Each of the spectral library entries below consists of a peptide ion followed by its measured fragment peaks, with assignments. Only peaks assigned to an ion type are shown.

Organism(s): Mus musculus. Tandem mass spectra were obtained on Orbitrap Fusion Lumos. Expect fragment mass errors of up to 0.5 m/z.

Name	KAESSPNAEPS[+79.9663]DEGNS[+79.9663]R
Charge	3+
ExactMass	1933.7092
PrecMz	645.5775
ProductMz RelativeIntensity Annotation
915.5 22 b9 13C
914.5 38 b9
786.4 12 b8 13C
785.5 28 b8
714.4 36 b7
642.3 13 y5
600.3 25 b6
545.1 13 y5-H3PO4 13C
544.2 33 y5-H3PO4
511.2 27 y8^2
503.2 45 b5
485.3 23 b5-H2O
462.2 100 y8-H3PO4^2
415.3 31 y4-H3PO4
329.1 24 b3
244.1 15 y2-H3PO4
175.1 28 y1
157.1 14 y1-H2O
Est. probability: 99%

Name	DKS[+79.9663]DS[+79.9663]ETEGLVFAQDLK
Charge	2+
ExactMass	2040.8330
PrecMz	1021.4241
ProductMz RelativeIntensity Annotation
1221.7 12 y11 13C
1220.7 17 y11
1124.4 12 b10-H3PO4
1120.7 11 y10 13C
1119.6 13 y10
1012.5 9 precursor-H2O^2
991.6 26 y9 13C
990.6 33 y9
933.6 11 y8
821.5 20 y7 13C
820.5 43 y7
722.4 32 y6 13C
721.5 83 y6
595.2 12 b5-H3PO4
575.3 27 y5 13C
574.4 71 y5
526.1 9 b4
504.4 12 y4 13C
503.3 41 y4
485.3 19 y4-H2O
428.2 25 b4-H3PO4
411.2 12 b3
383.1 21 a3
376.3 12 y3 13C
375.3 50 y3
357.2 19 y3-H2O
313.1 25 b3-H3PO4
260.2 81 y2
244.1 100 b2
242.3 13 y2-H2O
226.2 83 b2-H2O
147.1 51 y1
129.2 91 y1-H2O
120.2 12 Imm-F
Est. probability: 98%